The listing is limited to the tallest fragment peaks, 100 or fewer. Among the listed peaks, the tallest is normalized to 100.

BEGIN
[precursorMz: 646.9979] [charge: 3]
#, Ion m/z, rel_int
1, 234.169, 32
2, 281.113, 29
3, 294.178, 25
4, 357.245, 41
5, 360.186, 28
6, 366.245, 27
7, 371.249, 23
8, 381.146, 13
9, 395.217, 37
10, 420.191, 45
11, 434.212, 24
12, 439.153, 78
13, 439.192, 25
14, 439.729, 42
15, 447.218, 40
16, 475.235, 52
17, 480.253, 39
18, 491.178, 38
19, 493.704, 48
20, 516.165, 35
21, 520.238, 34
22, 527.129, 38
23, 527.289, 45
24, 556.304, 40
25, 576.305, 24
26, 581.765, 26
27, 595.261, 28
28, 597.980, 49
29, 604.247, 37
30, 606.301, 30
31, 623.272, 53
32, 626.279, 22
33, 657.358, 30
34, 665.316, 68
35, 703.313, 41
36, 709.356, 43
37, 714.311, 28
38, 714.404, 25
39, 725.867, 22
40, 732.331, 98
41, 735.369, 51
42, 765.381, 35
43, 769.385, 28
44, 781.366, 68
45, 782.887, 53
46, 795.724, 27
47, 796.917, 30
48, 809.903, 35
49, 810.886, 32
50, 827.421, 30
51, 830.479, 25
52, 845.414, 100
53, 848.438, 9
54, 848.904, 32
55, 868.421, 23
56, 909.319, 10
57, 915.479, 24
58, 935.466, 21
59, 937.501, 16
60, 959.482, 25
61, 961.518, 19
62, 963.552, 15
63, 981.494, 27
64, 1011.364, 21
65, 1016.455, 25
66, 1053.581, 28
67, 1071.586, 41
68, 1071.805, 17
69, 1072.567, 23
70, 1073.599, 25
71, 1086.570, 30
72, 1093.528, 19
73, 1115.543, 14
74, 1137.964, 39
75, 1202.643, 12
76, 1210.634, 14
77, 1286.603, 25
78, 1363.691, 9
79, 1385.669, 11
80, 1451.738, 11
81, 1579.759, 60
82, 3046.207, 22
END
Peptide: IFVESYELILHEGN(deam)FK 90%
Modifications: deamidation on N14
Formula: C92H135N19O27
Monoisotopic mass: 1937.9775 Da
Precursor error: -2.9 ppm
Bonds covered: 8 of 15
Organism: Mus musculus
Observed mass: 1937.972 Da
Order not fixed by the main ion series: I1-V3, Y6-E7, H11-N14, F15-K16
Marked peaks:
- y7, 845.41
- y6, 732.33
- y13, 1579.76
- y9-H2O^2, 527.29
- y9, 1071.59
- y9-H2O, 1053.58
- y6-H2O, 714.31
- b8, 981.49
- y2, 294.18
- b5, 576.31
- b7, 868.42
- y12^2, 725.87
- y11, 1363.69

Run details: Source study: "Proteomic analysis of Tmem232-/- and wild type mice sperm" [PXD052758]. Species: Mus musculus. The sample: material: sperm from caudal epididymis; time: 8 weeks old; multiplexed genotypes: Tmem232 knockout and wild type. The sample was digested using trypsin. Run on timsTOF Pro. Where isotope peaks gave a fragment's charge, it was converted to its singly charged m/z.